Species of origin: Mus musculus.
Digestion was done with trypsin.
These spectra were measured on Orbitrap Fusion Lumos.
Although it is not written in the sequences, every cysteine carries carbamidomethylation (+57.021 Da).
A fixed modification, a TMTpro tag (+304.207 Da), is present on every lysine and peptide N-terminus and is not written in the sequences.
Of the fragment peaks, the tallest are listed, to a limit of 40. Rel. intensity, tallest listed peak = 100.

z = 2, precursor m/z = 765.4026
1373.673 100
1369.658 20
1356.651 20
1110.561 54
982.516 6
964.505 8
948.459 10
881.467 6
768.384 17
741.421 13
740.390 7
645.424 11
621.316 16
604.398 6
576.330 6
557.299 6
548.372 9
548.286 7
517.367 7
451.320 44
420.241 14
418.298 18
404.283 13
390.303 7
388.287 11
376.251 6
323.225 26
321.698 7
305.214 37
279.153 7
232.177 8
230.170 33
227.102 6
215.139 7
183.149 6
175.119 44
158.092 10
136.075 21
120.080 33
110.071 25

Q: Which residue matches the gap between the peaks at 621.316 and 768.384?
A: Measured gap 147.068 versus residue mass 147.068: a match to phenylalanine (F).

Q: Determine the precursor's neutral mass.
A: The neutral mass is 1528.791 Da, from (m/z − 1.00728) × 2.

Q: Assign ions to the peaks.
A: 175.119: y1 +R | 548.286: y4 +MLE | 1110.561: y9 | 420.241: b1 +D | 621.316: b3 +SN | 768.384: b4 +F | 881.467: b5 +L | 982.516: b6 +T | 158.092: y1-17 | 964.505: b6-18 | 740.390: a4 | 120.080: F immonium | 305.214: whole tag

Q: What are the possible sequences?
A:
1) DSNFLTMLER	99%

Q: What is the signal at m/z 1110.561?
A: Ion y9 is the peak at m/z 1110.561: the last 9 residues (SNFLTMLER), charge 1+.

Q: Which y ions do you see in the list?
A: y1, y4 and y9.